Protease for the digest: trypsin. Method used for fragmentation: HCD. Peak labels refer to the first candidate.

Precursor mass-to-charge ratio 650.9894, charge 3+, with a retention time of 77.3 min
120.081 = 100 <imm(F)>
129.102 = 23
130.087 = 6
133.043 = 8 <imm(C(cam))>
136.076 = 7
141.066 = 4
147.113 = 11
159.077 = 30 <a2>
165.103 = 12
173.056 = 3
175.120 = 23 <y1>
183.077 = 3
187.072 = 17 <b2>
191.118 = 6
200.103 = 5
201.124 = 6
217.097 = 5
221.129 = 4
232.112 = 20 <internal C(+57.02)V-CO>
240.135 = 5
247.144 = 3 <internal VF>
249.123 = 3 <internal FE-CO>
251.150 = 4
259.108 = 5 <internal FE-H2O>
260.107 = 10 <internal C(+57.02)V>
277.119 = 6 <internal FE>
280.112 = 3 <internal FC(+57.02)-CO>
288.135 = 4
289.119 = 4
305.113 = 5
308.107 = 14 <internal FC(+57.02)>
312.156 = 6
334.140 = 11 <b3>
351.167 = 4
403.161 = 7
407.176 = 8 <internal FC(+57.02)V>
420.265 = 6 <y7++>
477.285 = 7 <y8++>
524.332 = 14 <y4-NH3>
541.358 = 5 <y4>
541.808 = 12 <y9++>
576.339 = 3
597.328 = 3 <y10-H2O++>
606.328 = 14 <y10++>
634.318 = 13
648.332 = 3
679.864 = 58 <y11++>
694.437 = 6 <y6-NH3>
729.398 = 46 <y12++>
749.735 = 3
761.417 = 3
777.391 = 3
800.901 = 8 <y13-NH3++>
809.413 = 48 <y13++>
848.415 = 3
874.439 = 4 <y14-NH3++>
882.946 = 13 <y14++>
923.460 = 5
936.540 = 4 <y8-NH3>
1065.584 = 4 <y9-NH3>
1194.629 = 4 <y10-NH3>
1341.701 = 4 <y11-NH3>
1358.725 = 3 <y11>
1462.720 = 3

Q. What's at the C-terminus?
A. That is arginine (R).

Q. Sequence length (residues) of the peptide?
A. Residue count: 16.

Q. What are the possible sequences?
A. DAFC(+57.02)VFEQ(+0.98)NQGLPLRR
How sure: probable

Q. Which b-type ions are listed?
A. b2 and b3.

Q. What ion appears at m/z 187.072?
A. The ion observed at m/z 187.072 is b2. It represents the first 2 residues (DA), charge 1+.